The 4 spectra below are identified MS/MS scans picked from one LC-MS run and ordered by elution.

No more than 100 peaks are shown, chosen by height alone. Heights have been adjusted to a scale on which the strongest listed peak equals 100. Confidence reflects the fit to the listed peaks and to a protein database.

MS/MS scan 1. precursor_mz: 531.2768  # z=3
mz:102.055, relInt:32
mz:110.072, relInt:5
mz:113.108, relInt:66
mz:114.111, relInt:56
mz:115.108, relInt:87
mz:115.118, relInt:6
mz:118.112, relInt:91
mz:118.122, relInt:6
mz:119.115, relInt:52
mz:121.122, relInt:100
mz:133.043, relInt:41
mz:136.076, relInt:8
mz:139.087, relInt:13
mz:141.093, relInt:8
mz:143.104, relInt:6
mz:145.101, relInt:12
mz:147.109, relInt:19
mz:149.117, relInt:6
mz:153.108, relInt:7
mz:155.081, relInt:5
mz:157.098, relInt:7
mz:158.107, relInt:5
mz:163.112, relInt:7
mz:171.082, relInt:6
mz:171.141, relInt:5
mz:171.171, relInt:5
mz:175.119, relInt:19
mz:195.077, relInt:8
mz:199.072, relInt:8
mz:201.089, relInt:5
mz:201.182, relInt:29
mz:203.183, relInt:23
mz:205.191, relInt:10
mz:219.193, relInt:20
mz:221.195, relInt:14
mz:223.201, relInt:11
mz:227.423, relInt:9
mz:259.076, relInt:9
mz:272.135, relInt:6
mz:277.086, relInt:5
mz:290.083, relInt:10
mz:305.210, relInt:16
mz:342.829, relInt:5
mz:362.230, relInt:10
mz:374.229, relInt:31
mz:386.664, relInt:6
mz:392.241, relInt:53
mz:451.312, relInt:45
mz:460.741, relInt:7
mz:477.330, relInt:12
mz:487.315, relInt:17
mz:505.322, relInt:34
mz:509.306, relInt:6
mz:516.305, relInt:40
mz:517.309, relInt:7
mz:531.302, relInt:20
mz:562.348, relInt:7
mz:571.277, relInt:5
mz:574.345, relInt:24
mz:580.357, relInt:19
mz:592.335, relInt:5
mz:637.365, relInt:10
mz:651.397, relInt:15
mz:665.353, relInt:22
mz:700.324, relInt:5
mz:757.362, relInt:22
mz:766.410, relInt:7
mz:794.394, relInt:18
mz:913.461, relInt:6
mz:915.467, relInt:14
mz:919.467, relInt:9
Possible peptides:
1. [iTRAQ8plex]-SLC[Carbamidomethyl]EM[Oxidation]AEK[iTRAQ8plex] | almost certain, 99%
Labelled peaks: 451.31 y1, 580.36 y2, 651.40 y3, 392.24 b1, 505.32 b2, 665.35 b3, 794.39 b4, 562.35 y2-H2O, 487.32 b2-H2O, 477.33 a2, 637.37 a3, 102.06 E immonium, 133.04 C(cam) immonium, 305.21 tag ion, 113.11 tag reporter, 114.11 tag reporter, 115.11 tag reporter, 115.12 tag reporter, 118.11 tag reporter, 118.12 tag reporter, 119.12 tag reporter, 121.12 tag reporter

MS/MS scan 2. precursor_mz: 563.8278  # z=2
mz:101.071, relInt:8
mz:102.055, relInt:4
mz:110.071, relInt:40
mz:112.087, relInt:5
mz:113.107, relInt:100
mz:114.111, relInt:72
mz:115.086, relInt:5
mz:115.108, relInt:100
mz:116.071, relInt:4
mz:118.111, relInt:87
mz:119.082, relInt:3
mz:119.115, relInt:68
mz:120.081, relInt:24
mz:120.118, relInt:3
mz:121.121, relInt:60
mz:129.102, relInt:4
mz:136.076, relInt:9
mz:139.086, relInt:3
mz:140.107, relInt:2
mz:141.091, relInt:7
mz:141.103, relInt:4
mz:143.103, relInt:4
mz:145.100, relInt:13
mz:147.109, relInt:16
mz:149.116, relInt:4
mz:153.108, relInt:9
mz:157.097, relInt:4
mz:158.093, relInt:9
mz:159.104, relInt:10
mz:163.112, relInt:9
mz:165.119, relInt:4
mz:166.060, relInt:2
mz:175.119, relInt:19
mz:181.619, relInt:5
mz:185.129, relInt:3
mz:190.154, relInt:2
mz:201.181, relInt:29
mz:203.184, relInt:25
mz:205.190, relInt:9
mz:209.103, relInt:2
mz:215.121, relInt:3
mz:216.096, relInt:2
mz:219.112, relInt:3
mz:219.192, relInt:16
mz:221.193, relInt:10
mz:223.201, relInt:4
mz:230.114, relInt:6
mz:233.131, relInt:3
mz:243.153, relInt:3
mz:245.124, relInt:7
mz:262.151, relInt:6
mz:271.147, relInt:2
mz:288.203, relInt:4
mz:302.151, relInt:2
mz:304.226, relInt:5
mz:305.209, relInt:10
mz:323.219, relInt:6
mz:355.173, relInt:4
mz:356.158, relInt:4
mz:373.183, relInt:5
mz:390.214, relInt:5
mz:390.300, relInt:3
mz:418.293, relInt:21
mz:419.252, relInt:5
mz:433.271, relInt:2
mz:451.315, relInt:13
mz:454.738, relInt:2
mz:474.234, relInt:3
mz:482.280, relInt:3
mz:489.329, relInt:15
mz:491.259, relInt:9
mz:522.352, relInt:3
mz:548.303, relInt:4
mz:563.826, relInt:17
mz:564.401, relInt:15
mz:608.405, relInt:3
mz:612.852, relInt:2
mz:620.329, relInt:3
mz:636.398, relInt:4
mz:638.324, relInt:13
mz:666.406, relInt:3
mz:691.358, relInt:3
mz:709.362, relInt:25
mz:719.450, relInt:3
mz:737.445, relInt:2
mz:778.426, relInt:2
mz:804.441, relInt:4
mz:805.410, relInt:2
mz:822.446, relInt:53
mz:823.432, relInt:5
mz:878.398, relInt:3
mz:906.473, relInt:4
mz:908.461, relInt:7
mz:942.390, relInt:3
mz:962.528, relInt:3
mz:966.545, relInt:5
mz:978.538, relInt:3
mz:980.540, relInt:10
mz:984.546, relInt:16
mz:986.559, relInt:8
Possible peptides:
1. [iTRAQ8plex]-LAFTQSR | almost certain, 99%
Labelled peaks: 175.12 y1, 262.15 y2, 390.21 y3, 491.26 y4, 638.32 y5, 709.36 y6, 418.29 b1, 489.33 b2, 636.40 b3, 737.45 b4, 158.09 y1-NH3, 245.12 y2-NH3, 373.18 y3-NH3, 474.23 y4-NH3, 691.36 y6-H2O, 719.45 b4-H2O, 390.30 a1, 608.41 a3, 563.83 precursor²⁺, 101.07 Q immonium, 112.09 R-NH3 immonium, 113.11 tag reporter, 114.11 tag reporter, 115.11 tag reporter, 118.11 tag reporter, 119.12 tag reporter, 120.12 tag reporter, 121.12 tag reporter

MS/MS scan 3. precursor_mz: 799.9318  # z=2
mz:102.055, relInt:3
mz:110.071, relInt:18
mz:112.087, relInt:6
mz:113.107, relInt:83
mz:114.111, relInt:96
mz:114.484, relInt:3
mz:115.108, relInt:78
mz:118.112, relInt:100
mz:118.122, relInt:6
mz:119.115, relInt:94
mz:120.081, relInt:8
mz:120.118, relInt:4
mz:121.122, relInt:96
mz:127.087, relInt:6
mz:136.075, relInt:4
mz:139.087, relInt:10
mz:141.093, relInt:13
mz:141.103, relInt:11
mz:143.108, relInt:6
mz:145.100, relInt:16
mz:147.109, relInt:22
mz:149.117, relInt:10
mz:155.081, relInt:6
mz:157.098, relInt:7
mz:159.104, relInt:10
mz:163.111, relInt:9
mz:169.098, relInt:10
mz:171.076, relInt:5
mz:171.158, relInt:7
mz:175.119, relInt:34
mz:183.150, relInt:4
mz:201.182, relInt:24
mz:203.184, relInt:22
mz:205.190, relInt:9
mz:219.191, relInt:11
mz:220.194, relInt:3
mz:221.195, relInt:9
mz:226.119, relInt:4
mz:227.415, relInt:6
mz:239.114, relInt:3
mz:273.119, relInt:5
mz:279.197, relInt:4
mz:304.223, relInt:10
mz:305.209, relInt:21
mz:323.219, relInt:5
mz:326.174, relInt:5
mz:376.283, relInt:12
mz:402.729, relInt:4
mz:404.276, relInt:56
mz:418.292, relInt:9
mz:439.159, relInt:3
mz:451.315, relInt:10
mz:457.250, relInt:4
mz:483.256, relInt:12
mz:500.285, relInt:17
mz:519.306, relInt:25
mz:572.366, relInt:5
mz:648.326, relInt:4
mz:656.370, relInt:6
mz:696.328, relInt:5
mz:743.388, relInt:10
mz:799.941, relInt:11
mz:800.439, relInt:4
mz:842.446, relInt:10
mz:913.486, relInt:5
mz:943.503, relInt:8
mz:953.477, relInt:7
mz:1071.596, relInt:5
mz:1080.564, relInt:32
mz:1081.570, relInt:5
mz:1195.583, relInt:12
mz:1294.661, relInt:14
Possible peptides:
1. [iTRAQ8plex]-VDHTVGWPLDR | almost certain, 99%
Labelled peaks: 175.12 y1, 500.29 y4, 743.39 y6, 842.45 y7, 943.50 y8, 1080.56 y9, 1195.58 y10, 404.28 b1, 519.31 b2, 656.37 b3, 457.25 b6²⁺, 273.12 y2-NH3, 483.26 y4-NH3, 376.28 a1, 157.10 int VG, 239.11 int HT, 326.17 int PLD, 110.07 H immonium, 112.09 R-NH3 immonium, 113.11 tag reporter, 114.11 tag reporter, 115.11 tag reporter, 118.11 tag reporter, 118.12 tag reporter, 119.12 tag reporter, 120.12 tag reporter, 121.12 tag reporter, 1081.57 y9 isotope

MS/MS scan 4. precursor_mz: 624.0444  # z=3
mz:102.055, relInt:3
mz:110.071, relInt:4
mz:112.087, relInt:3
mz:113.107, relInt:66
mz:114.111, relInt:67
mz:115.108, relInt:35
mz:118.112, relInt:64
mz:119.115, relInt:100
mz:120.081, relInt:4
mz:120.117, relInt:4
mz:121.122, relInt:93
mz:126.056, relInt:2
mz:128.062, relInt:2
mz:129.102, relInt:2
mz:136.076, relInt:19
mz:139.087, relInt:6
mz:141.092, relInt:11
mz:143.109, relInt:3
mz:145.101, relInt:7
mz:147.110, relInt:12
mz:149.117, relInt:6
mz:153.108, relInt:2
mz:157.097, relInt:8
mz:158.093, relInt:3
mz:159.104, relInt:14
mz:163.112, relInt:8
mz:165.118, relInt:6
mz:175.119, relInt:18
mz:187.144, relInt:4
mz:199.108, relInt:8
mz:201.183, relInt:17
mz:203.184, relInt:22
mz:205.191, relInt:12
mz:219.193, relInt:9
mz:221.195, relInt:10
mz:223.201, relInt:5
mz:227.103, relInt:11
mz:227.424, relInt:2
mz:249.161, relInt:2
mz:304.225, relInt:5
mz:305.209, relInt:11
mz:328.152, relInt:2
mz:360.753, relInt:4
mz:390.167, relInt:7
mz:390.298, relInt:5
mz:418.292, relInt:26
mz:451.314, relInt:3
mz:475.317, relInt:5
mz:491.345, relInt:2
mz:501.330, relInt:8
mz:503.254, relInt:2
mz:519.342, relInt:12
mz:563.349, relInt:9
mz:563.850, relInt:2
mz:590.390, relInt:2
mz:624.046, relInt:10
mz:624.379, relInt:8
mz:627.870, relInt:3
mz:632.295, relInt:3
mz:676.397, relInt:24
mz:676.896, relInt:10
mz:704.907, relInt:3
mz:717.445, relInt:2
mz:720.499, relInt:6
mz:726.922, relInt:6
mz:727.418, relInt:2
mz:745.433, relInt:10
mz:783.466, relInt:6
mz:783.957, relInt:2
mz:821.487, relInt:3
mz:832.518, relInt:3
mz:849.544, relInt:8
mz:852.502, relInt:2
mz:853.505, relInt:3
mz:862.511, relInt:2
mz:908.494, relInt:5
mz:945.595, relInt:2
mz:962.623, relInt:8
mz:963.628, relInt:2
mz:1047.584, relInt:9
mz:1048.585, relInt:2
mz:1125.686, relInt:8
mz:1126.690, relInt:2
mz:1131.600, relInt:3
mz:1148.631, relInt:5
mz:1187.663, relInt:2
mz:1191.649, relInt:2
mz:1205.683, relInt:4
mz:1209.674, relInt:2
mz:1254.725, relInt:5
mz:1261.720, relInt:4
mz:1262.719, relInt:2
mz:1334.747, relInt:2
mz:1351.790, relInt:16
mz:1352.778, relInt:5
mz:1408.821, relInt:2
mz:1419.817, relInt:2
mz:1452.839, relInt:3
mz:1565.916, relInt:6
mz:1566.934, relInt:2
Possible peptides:
1. [iTRAQ8plex]-LTPEYLELK[iTRAQ8plex]R | almost certain, 99%
Labelled peaks: 175.12 y1, 720.50 y3, 360.75 y3²⁺, 849.54 y4, 962.62 y5, 1125.69 y6, 563.35 y6²⁺, 1254.73 y7, 627.87 y7²⁺, 1351.79 y8, 676.40 y8²⁺, 1452.84 y9, 726.92 y9²⁺, 418.29 b1, 519.34 b2, 745.43 b4, 908.49 b5, 158.09 y1-NH3, 590.39 y2-NH3, 832.52 y4-NH3, 945.60 y5-NH3, 1334.75 y8-NH3, 501.33 b2-H2O, 390.30 a1, 491.35 a2, 717.45 a4, 624.05 precursor³⁺, 199.11 int TP, 227.10 int PE, 328.15 int TPE, 390.17 int PEY, 632.30 int PEYLE, 102.06 E immonium, 112.09 R-NH3 immonium, 136.08 Y immonium, 305.21 tag ion, 113.11 tag reporter, 114.11 tag reporter, 115.11 tag reporter, 118.11 tag reporter, 119.12 tag reporter, 120.12 tag reporter, 121.12 tag reporter, 563.85 y6²⁺ isotope, 624.38 precursor³⁺ isotope, 676.90 y8²⁺ isotope, 727.42 y9²⁺ isotope, 963.63 y5 isotope, 1126.69 y6 isotope

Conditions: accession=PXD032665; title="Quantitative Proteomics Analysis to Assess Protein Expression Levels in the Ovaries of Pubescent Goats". Sampled organism(s): Capra hircus. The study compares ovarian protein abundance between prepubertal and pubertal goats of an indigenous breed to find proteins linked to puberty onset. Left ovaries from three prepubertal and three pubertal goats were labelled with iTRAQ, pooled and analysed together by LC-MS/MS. Sample conditions: strain: Anhui white goat; material: ovary; itraq mix: prepubertal and pubertal ovaries. The protease here was trypsin. Acquired on Q Exactive HF.